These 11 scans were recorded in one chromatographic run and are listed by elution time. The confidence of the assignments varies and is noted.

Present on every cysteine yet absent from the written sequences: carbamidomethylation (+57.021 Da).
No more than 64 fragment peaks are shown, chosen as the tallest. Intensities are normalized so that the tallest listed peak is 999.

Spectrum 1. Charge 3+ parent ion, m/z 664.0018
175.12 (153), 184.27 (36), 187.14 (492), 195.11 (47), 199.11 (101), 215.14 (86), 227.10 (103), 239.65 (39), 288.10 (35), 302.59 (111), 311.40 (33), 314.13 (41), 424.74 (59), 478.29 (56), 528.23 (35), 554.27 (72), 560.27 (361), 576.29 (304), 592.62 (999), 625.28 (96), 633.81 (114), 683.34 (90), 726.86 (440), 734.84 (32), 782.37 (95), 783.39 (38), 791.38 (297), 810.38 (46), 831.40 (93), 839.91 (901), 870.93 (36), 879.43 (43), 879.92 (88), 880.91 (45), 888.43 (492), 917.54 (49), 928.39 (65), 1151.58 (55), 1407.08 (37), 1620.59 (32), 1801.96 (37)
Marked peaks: nothing assigned
Interpretation: none found
Neutral mass: 1988.984 Da

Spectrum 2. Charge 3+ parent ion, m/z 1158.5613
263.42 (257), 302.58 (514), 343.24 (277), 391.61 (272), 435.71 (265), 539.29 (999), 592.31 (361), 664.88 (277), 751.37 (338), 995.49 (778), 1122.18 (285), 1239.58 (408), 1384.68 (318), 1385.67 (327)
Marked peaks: 539.29 -> y5; 751.37 -> y7 +PD; 995.49 -> y9 +PF; 1384.68 -> b13; 1385.67 -> y25-H2O²⁺
Interpretation: LTGVQQGGKREDDGPYFTNNEGIPFPDPAHSK isolated at M+2 - 0.45; or LTGVQQGGKREDDGPYFTN[Deamidated]NEGIPFPDPAHSK isolated at M+1 - 0.05; or LTGVQQGGKREDDGPYFTNN[Deamidated]EGIPFPDPAHSK isolated at M+1 - 0.05; or something unlisted - 0.45
A deamidated peptide is hard to tell from a heavier isotope of the unmodified one.
Neutral mass: 3472.662 Da (M+2 peak)

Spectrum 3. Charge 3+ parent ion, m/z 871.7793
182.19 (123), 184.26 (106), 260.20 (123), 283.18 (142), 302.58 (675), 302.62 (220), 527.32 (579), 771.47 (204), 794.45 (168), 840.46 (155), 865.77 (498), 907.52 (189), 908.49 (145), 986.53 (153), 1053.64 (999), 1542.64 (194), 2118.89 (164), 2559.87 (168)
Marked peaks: 260.20 -> y2 +IK; 771.47 -> y9; 1053.64 -> y12 +PGK; 527.32 -> y12²⁺; 1542.64 -> b14-NH3; 865.77 -> p-NH3³⁺; 283.18 -> internal PGK
Interpretation: QPGDEDKVDEGEFIPGKGAGGIGVIK isolated at M+1 - 0.60; or something unlisted - 0.40
Neutral mass: 2612.316 Da (M+1 peak)

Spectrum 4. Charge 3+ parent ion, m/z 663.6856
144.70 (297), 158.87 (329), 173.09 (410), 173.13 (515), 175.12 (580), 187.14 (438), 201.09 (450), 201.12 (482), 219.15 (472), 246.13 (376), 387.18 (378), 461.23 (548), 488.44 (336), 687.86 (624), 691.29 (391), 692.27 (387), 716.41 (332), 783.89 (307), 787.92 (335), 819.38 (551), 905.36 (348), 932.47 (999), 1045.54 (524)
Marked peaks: 461.23 -> y4; 691.29 -> y6 +DN[Deamidated]; 819.38 -> y7 +K; 932.47 -> y8 +L; 1045.54 -> y9 +I; 687.86 -> y12²⁺ +SEI; 787.92 -> y14²⁺ +TV; 201.09 -> b2 +EA; 173.09 -> a2; 173.13 -> internal TV-CO; 201.12 -> internal TV
Interpretation: EALTTVSEIILKDN[Deamidated]GEQK - 0.85; or something unlisted - 0.15
Mods: deamidation on N14 | Chemical formula: C85H145N21O33 | Precursor mass error: +1.8 ppm | Source protein: Oleate hydratase (ASPBRDRAFT_133809, A0A1L9U9A2) | Neutral mass: 1988.035 Da

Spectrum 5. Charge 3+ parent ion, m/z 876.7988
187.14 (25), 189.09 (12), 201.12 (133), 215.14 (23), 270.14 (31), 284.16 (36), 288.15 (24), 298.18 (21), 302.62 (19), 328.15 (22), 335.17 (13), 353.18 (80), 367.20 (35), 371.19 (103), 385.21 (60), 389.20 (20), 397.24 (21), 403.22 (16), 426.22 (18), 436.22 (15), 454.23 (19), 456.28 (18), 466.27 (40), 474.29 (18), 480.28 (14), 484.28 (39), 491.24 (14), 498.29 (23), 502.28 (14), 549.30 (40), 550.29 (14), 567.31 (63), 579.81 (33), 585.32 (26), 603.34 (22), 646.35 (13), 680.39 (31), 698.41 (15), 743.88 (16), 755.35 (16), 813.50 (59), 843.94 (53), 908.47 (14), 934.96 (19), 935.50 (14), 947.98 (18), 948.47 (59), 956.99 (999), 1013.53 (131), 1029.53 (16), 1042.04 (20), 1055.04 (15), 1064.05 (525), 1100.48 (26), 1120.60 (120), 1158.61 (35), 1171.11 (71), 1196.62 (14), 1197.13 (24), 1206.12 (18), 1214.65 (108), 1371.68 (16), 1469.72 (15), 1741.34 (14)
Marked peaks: nothing assigned
Interpretation: unknown
Neutral mass: 2627.375 Da

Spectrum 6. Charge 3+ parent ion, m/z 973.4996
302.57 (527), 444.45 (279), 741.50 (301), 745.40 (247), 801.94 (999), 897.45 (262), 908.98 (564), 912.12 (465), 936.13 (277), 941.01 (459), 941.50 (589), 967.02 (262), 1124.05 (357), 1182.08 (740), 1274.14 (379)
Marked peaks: 745.40 -> y13²⁺; 801.94 -> y14²⁺ +I; 908.98 -> y16²⁺ +VD; 1124.05 -> y20²⁺; 1274.14 -> y23²⁺ +GKD
Interpretation: IADAGKDESVDVDIPFREIGFTGVPNR isolated at M+1 - 0.60; or something unlisted - 0.40
Neutral mass: 2917.477 Da (M+1 peak)

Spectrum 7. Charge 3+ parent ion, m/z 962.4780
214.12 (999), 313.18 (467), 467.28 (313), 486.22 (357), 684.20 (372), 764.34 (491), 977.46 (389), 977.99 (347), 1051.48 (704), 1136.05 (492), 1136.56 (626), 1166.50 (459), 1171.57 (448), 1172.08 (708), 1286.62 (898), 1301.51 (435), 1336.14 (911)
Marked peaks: 977.46 -> y16²⁺; 1136.05 -> y19²⁺ +GLF; 1171.57 -> y20²⁺ +A; 1286.62 -> y22²⁺ +TE; 1336.14 -> y23²⁺ +V; 214.12 -> b2 +NV; 313.18 -> b3 +V; 1172.08 -> y20²⁺ M+1
Interpretation: NVVTEAGLFAIKDYRDAINQDDFNR isolated at M+1 - 0.60; or something unlisted - 0.40
Neutral mass: 2884.412 Da (M+1 peak)

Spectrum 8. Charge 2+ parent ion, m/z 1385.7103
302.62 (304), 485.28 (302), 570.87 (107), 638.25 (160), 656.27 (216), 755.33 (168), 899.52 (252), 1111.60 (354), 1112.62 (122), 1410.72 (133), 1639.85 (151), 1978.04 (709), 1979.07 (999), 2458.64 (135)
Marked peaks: 485.28 -> y5; 899.52 -> y9; 1111.60 -> y11 +PD; 1639.85 -> y17; 1978.04 -> y20 +PIQ
Interpretation: SWESTTVPIQSAAGELPDSTLLPAAAR isolated at M+2 - 0.60; or something unlisted - 0.40
Neutral mass: 2769.406 Da (M+2 peak)

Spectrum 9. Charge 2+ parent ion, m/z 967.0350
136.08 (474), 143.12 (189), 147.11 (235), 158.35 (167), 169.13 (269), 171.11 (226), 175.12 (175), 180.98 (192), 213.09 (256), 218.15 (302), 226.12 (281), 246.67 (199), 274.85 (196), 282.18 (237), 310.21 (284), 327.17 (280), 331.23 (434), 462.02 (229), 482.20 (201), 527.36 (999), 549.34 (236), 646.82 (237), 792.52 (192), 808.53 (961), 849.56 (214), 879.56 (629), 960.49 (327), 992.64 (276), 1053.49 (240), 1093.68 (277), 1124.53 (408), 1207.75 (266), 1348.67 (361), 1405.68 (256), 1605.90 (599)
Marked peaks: 147.11 -> y1 +K; 218.15 -> y2 +A; 331.23 -> y3 +L; 527.36 -> y5 +PV; 808.53 -> y8 +PAL; 879.56 -> y9 +A; 992.64 -> y10 +I; 1093.68 -> y11 +T; 1207.75 -> y12 +N; 1605.90 -> y15 +PDW; 327.17 -> b3 +TPQ; 1053.49 -> b9; 1124.53 -> b10 +A; 171.11 -> a2; 213.09 -> internal PD; 226.12 -> internal PQ; 282.18 -> internal IAP; 310.21 -> internal LPV
Interpretation: TPQPDWNTIAPALPVLAK isolated at M+1 - 0.99
Mods: none | Chemical formula: C90H142N22O25 | Source protein: Importin subunit alpha (ASPBRDRAFT_69377, A0A1L9U5E8) | Neutral mass: 1932.055 Da (M+1 peak)

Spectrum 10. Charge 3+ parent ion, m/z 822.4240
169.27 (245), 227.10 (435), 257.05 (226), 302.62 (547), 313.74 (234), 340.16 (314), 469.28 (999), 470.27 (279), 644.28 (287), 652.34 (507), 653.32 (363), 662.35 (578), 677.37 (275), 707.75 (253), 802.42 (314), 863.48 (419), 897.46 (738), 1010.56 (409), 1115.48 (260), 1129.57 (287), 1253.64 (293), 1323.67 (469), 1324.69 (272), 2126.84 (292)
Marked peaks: 469.28 -> y5; 897.46 -> y9; 1010.56 -> y10 +L; 1323.67 -> y13 +PSE; 662.35 -> y13²⁺; 802.42 -> b8; 653.32 -> internal PEPSEL
Interpretation: SGTCVLALLPEPSELDAELPGPAK isolated at M+1 - 0.60; or something unlisted - 0.40
Neutral mass: 2464.250 Da (M+1 peak)

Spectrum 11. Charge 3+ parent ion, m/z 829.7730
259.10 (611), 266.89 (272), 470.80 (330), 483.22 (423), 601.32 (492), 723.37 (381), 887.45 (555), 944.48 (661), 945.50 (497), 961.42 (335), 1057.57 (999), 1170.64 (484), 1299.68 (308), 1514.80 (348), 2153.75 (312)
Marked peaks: 601.32 -> y5; 944.48 -> y8 +ETL; 1057.57 -> y9 +I; 1514.80 -> y13; 887.45 -> y15²⁺ +MQ; 259.10 -> b3 +SGN; 483.22 -> b6-NH3
Interpretation: SGNAGLVLMQDTQLIETLAHFAR isolated at M+2 - 0.90
Mods: none | Chemical formula: C108H177N31O34S | Source protein: Catalase core domain-containing protein (ASPBRDRAFT_121789, A0A1L9UPC6) | Neutral mass: 2486.297 Da (M+2 peak)

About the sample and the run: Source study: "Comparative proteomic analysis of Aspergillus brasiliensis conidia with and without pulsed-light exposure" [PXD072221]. The sample under study is from Aspergillus brasiliensis CBS 101740. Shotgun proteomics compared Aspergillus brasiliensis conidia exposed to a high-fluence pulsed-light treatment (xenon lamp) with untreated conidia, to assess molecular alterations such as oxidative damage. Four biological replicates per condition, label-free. The sample: strain: CBS 101740; material: conidia; treatment: untreated control; dose: 0 J/cm2. The protease used was trypsin. Instrument | Q Exactive HF.